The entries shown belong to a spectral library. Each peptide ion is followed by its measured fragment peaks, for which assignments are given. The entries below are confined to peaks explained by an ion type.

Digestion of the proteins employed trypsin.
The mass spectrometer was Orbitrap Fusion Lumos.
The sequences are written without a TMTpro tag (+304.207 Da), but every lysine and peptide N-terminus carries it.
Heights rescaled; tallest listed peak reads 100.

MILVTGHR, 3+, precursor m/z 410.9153
110.071 7 imm H
158.092 5 y1-NH3+
175.119 18 y1+
195.088 4 internal GH
235.627 5 y4++
278.124 3 internal TGH-H2O
295.151 7 y2-NH3+
296.136 4 internal TGH
305.214 9 whole tag
312.178 8 y2+
352.172 6 y3-NH3+
369.199 24 y3+
395.203 4 internal VTGH
408.261 17 a1+
436.255 100 b1+
453.219 11 y4-NH3+
470.246 84 y4+
521.344 14 a2+
549.338 99 b2+
551.303 5 y5-H2O+
552.288 3 y5-NH3+
569.314 50 y5+
634.427 6 a3+
662.423 41 b3+
682.396 14 y6+
761.491 4 b4+
Reliability: confident

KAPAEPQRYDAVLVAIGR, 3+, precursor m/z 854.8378
175.118 25 y1+
215.112 8 y2-NH3+
232.138 7 y2+
305.213 7 whole tag
328.196 5 y3-NH3+
345.222 5 y3+
404.778 10 b2++
416.261 11 y4+
515.327 6 y5+
553.345 21 b5++
628.413 8 y6+
729.412 100 y13++
737.515 24 b1+
798.517 96 y8+
849.162 52 prec-NH3+++
882.994 41 b10++
913.487 21 y17++
918.510 9 b11++
968.049 13 b12++
1024.589 23 b13++
1074.122 17 b14++
1076.601 18 y10+
1105.685 38 b5+
1194.681 36 b17++
1195.181 60 b17++ 13C
1440.785 15 y13-NH3+
1457.814 11 y13+
1737.914 8 y16-NH3+
1738.917 9 y16-NH3+ 13C
1808.949 6 y17-NH3+
Reliability: confident

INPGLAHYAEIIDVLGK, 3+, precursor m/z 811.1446
110.071 17 imm H
273.134 3 internal HY-CO
301.129 4 internal HY
305.215 2 whole tag
364.150 4 internal YAE
372.166 6 internal AHY
418.298 8 b1+
451.321 8 y1+
501.211 4 internal HYAE
504.301 47 b7++
508.340 41 y2+
532.340 20 b2+
585.832 36 b8++
621.351 37 b9++
621.425 30 y3+
685.872 100 b10++
720.494 17 y4+
742.414 26 b11++
771.502 4 a5+
798.958 6 b12++
799.499 20 b5+
835.520 28 y5+
842.544 2 a6+
856.468 36 b13++
870.535 55 b6+
906.002 2 b14++
948.602 20 y6+
1007.594 8 b7+
1061.681 7 y7+
1190.727 6 y8+
1261.768 8 y9+
1424.833 3 y10+
Reliability: confident